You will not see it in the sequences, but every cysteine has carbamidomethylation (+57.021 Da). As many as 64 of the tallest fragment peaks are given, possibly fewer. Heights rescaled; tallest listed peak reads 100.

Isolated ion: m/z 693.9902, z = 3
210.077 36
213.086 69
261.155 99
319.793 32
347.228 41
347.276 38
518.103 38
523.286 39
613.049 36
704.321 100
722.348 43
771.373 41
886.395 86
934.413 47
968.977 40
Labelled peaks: 213.086 int PD; 261.155 y2; 523.286 y4; 704.321 b6-H2O; 771.373 y6; 886.395 y7; 934.413 b8
Putative peptide: EKSDVYPDLFDTM[Oxidation]YVNK, probability 90%
Theoretical neutral mass: 2078.9507 Da; Mass error: -0.9 ppm; Matched intensity: 61%; Bonds covered: 5 of 16; Source protein: CubicO group peptidase, beta-lactamase class C family (SAMN05444388_102367, A0A1M5J3V2); Protein positions: 168-184; Organism: Flavobacterium johnsoniae; Observed mass: 2078.949 Da; Order taken from the database: E1-D8, L9-F10, T12-M13, Y14-V15, N16-K17

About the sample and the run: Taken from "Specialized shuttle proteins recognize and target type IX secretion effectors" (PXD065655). Derived from Flavobacterium johnsoniae. For digestion, trypsin was used. MS/MS acquired on Q Exactive Plus. Multiply charged fragments may be listed at their singly charged m/z, since the data were charge-deconvoluted.